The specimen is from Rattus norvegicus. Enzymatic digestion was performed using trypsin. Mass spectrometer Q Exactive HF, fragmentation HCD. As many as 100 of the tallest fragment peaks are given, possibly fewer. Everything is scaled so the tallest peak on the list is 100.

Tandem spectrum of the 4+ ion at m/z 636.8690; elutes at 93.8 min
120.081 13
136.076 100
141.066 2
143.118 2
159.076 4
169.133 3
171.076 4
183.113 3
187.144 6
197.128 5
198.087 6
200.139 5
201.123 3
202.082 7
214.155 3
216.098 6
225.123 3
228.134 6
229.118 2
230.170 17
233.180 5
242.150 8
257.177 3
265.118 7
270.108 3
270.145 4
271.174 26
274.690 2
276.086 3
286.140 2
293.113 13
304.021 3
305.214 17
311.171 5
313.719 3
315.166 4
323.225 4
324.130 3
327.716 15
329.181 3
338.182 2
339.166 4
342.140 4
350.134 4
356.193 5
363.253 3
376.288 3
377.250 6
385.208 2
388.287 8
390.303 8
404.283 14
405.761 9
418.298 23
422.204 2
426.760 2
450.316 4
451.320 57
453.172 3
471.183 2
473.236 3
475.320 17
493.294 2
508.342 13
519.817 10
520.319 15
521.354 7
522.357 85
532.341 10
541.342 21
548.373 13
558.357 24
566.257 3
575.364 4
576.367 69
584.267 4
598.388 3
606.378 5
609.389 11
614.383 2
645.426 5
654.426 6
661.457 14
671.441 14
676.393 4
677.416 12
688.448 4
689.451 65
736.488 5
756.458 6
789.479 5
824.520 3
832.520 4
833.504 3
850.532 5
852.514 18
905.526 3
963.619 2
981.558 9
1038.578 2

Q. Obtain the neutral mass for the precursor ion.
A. 2543.447 Da. Working: subtract the proton mass 1.00728 from the m/z, then multiply by 4.

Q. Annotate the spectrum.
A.
  451.32 y1+ +K(tmtpro)
  522.36 y2+ +A
  736.49 y4+ +TI
  850.53 y5+ +N
  963.62 y6+ +L
  418.30 b1+ +(tmtpro)-I
  475.32 b2+ +G
  576.37 b3+ +T
  689.45 b4+ +I
  852.51 b5+ +Y
  981.56 b6+ +E
  1038.58 b7+ +G
  832.52 y5-H2O+
  833.50 y5-NH3+
  558.36 b3-H2O+
  671.44 b4-H2O+
  390.30 a1+
  548.37 a3+
  661.46 a4+
  824.52 a5+
  141.07 GT-H2O internal
  159.08 GT internal
  198.09 NT-H2O internal
  200.14 NI-CO internal
  202.08 SN internal
  214.16 IQ-CO internal
  216.10 NT internal
  228.13 NI internal
  242.15 IQ internal
  265.12 YE-CO internal
  293.11 YE internal
  311.17 LNT-H2O internal
  315.17 SNI internal
  329.18 LNT internal
  350.13 YEG internal
  356.19 NIQ internal
  136.08 imm(Y)
  305.21 tag ion

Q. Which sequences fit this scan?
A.
  (tmtpro)-IGTIYEGTSNIQLNTIAK(tmtpro) [99%]

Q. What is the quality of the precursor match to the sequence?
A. The error is +0.5 ppm, given a calculated m/z of 636.8687.

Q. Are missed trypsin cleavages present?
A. No missed cleavages.